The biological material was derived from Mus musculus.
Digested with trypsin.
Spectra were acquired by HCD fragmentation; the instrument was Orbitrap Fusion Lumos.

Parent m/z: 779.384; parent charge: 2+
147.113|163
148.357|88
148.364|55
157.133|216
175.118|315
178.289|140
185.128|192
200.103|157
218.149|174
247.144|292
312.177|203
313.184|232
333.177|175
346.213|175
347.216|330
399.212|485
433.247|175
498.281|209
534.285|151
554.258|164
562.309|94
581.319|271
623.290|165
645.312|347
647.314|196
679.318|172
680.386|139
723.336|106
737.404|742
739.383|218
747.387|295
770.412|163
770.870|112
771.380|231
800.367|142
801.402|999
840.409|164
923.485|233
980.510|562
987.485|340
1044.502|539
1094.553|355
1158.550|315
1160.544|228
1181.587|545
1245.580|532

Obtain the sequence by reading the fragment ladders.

Precursor m/z = 779.384, charge = 2+, neutral mass = 1556.753 Da.

Reading from the C-terminal end, the y series starts at water plus a proton (19.018):
y1 175.118: +156.100 = R
y2 312.177: +137.059 = H
y3 399.212: +87.035 = S
y4 498.281: +99.069 = V
y5 645.312: +147.031 = M(+15.99)
y 801.402: +156.090 = a gap consistent with R, or G + V
y 987.485: +186.083 = W
y 1044.502: +57.017 = G
y 1158.550: +114.048 = N
y 1245.580: +87.030 = S
Intact peptide (MH+) less the final y ion: 312.18 = a gap, left open

From the N-terminus, the b series, with one proton (1.007) as its origin:
b2 185.128: +184.121 = a gap consistent with A + L/I
b3 313.184: +128.056 = Q

These steps get as far as <184.121>QSNGW<156.090>M(+15.99)VSHR, leaving the gaps open.

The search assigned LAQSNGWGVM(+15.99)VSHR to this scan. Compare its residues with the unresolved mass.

LA accounts for the 184.121 gap (calc. 184.121).
GV accounts for the 156.090 gap (calc. 156.090).
The whole peptide comes to 1556.752 Da, against 1556.753 measured.

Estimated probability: 99%
Explained peaks:
| m/z | ion |
|---|---|
| 801.402 | y7 |
| 737.404 | y7-CH4SO |
| 980.510 | y9-CH4SO |
| 1044.502 | y9 |
| 1245.580 | y11 |
| 399.212 | y3 |
| 1094.553 | y10-CH4SO |
| 645.312 | y5 |
| 987.485 | y8 |
| 175.118 | y1 |
| 1158.550 | y10 |
| 747.387 | precursor-CH4SO++ |
| 923.485 | y8-CH4SO |
| 313.184 | b3 |
| 157.133 | a2 |
| 498.281 | y4 |
| 312.177 | y2 |
| 185.128 | b2 |
| 623.290 | y11++ |
| 554.258 | b6-NH3 |
| 200.103 | AQ internal |
| 680.386 | y6-CH4SO |
| 770.870 | precursor-NH3++ |